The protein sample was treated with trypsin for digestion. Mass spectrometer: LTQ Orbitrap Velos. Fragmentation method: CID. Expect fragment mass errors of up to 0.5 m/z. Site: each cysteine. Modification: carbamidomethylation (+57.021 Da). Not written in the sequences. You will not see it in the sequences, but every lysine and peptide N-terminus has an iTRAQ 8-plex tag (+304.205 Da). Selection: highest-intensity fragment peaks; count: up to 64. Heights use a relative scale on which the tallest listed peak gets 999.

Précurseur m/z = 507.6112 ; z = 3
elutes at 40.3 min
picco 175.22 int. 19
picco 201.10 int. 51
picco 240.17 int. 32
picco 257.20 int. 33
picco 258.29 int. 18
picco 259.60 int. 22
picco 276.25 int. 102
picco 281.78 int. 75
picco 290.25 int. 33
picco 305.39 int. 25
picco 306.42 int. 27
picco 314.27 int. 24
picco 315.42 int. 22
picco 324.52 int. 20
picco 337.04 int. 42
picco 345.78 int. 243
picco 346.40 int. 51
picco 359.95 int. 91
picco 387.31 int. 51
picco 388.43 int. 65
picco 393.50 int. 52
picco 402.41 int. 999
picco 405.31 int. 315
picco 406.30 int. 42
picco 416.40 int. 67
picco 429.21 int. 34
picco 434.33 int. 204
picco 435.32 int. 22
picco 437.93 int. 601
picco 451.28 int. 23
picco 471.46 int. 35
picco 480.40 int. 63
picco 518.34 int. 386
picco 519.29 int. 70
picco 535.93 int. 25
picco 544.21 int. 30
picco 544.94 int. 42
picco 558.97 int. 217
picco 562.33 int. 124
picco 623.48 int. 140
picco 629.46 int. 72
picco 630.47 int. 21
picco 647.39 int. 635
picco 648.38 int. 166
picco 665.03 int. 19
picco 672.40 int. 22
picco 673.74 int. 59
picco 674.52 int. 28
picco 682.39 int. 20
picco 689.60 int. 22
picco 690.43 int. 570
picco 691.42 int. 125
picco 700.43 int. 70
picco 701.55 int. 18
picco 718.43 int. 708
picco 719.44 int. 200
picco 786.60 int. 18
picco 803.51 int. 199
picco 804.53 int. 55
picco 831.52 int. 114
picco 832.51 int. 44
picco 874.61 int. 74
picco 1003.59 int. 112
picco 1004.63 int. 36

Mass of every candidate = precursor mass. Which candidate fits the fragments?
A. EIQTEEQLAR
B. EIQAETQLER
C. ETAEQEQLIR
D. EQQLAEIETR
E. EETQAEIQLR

Option D, EQQLAEIETR. Counting the matched b and y ions gives 3 for A, 5 for B, 6 for C, 19 for D and 5 for E.

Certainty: 0.99
Peak annotations: 402.41 is b4^2 | 718.43 is y6 | 647.39 is y5 | 437.93 is b5^2 | 690.43 is b3 | 518.34 is y4 | 405.31 is y3 | 345.78 is b3^2 | 558.97 is b7^2 | 434.33 is b1 | 719.44 is y6 13C | 803.51 is b4 | 648.38 is y5 13C | 623.48 is b8^2 | 691.42 is b3 13C | 562.33 is b2 | 831.52 is y7 | 1003.59 is b6 | 276.25 is y2 | 359.95 is y6^2 | 874.61 is b5 | 700.43 is y6-H2O | 519.29 is y4 13C | 416.40 is y7^2 | 480.40 is y8^2 | 804.53 is b4 13C | 387.31 is y3-H2O | 832.51 is y7 13C | 1004.63 is b6 13C | 672.40 is b3-H2O | 435.32 is b1 13C | 175.22 is y1 | 701.55 is y6-H2O 13C